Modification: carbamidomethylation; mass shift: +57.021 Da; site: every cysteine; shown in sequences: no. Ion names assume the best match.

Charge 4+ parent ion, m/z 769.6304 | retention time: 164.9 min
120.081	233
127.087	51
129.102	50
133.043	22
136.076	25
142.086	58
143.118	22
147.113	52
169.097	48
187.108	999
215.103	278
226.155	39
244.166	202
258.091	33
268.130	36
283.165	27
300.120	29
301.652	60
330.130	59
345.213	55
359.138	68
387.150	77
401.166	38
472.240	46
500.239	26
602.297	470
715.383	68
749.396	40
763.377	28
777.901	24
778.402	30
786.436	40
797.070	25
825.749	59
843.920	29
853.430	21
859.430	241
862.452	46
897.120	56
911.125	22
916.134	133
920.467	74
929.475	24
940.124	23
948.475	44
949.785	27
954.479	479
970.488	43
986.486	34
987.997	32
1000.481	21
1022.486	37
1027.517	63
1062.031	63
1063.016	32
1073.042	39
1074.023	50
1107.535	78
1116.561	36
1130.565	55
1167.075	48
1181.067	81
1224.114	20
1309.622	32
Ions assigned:
147.113	y1
244.166	y2
345.213	y3
602.297	y5
301.652	y5^2
715.383	y6
862.452	y7
1022.486	y8
825.749	y22^3
859.430	y23^3
897.120	y24^3
916.134	y25^3
954.479	y26^3
215.103	b2
330.130	b3
387.150	b4
500.239	b5
986.486	b10
1027.517	b20^2
1107.535	b21^2
1181.067	b22^2
129.102	y1-H2O
226.155	y2-H2O
187.108	a2
472.240	a5
258.091	int. PC
359.138	int. PCT
120.081	immonium F
133.043	immonium C(cam)
Candidates, best first:
1. DVDGLTSINAGRLARGDLNDCFIPCTPK, probability 90%
Mods: only the fixed ones
Formula: C129H211N39O44S2
Mass error: +0.4 ppm
Matched intensity: 77%
Observed mass: 3074.492 Da

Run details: Taxon: Homo sapiens. Sample details: method: Q Exactive, LC-MS/MS. Ions fragmented via HCD.